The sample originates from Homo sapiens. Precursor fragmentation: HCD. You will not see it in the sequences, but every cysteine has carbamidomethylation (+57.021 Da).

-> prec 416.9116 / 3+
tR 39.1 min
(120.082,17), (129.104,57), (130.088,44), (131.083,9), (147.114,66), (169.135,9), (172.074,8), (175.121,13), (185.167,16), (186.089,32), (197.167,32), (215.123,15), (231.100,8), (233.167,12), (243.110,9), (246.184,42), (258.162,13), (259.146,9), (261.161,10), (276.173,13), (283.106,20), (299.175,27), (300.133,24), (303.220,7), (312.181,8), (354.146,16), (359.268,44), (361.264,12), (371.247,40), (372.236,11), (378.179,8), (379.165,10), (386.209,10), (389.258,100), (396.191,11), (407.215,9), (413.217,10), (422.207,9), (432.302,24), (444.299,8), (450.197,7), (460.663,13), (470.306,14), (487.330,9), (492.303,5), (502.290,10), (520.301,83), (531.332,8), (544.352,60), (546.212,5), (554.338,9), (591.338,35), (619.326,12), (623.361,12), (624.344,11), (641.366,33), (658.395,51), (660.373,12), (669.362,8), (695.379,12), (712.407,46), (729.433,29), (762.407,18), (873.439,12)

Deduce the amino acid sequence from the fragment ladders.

Neutral precursor mass: 1247.713 Da, from m/z 416.9116 at charge 3+.

From the C-terminus, the y series, with water plus one proton (19.018) as its origin:
y1 147.114: +128.096 = K
y2 246.184: +99.070 = V
y3 359.268: +113.084 = L/I
y4 487.330: +128.062 = Q
y5 544.352: +57.022 = G
y6 658.395: +114.043 = N
y7 729.433: +71.038 = A
From the last y ion up to MH+: 519.29 = a stretch that the mass alone does not identify

b ions read from the N-terminal end; the starting point is a proton (1.007):
b2 276.173: +275.166 = a gap that fits F + K (order open)
b3 389.258: +113.085 = L/I
b4 520.301: +131.043 = M
b5 591.338: +71.037 = A
b7 762.407: +171.069 = a gap that fits G + N (order open)

Result: [275.166]LMANGQLVK, incomplete where a mass is shown. Each L may be isoleucine.

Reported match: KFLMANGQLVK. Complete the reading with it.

KF accounts for the 275.166 gap (calc. 275.163).
Its calculated mass is 1247.706 Da, and the precursor gives 1247.713.

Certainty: 99%
Peak labels: 120.082 imm. F | 129.104 y1-H2O | 130.088 y1-NH3 | 147.114 y1 | 172.074 internal-NG | 186.089 internal-AN | 233.167 internal-FL-CO | 243.110 internal-ANG | 246.184 y2 | 258.162 b2-H2O | 259.146 b2-NH3 | 261.161 internal-FL | 276.173 b2 | 299.175 internal-GQL | 300.133 internal-NGQ | 359.268 y3 | 361.264 a3 | 371.247 b3-H2O | 372.236 b3-NH3 | 389.258 b3 | 413.217 internal-NGQL | 470.306 y4-NH3 | 487.330 y4 | 492.303 a4 | 502.290 b4-H2O | 520.301 b4 | 544.352 y5 | 591.338 b5 | 641.366 y6-NH3 | 658.395 y6 | 712.407 y7-NH3 | 729.433 y7 | 762.407 b7 | 873.439 b8-NH3